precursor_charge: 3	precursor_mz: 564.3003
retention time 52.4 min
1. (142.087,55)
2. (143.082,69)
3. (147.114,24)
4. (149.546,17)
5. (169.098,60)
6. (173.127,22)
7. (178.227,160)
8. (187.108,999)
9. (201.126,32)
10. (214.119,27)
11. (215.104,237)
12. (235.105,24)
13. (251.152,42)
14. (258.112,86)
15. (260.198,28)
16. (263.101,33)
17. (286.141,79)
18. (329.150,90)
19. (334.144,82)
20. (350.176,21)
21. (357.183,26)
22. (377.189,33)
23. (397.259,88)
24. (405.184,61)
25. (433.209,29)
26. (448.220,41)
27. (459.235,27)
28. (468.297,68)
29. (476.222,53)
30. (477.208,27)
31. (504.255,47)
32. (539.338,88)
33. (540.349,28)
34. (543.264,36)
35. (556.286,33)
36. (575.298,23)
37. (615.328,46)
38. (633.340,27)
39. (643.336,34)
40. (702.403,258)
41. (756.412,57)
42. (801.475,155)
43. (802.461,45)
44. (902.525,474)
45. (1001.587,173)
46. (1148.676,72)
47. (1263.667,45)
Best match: DVAAADFVTVYAAHLK
Certainty: high, 99%
Other possibilities: none found
Mods: none
Formula: C78H119N19O23
Monoisotopic mass: 1689.8726 Da
Precursor error: +3.8 ppm
Matched intensity: 78%
Cleavages seen: 14 of 15
Measured neutral mass: 1689.879 Da
Order taken from the database: D1-V2
Ions assigned:
* 147.11 = y1
* 260.20 = y2
* 397.26 = y3
* 468.30 = y4
* 539.34 = y5
* 702.40 = y6
* 801.48 = y7
* 902.53 = y8
* 1001.59 = y9
* 1148.68 = y10
* 1263.67 = y11
* 215.10 = b2
* 286.14 = b3
* 357.18 = b4
* 187.11 = a2
* 143.08 = AA internal
* 201.13 = VT internal
* 214.12 = AAA internal
* 251.15 = HL internal
* 258.11 = AAD internal
* 329.15 = AAAD internal
* 334.14 = ADF internal
* 405.18 = AADF internal
* 433.21 = ADFV internal

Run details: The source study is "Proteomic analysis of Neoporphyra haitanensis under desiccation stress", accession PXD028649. The origin of the sample is Pyropia haitanensis. Conditions of this sample: material: thalli; treatment: hydrated (control). Proteins were digested with trypsin. MS2 spectra: HCD, acquired on Orbitrap Fusion Lumos.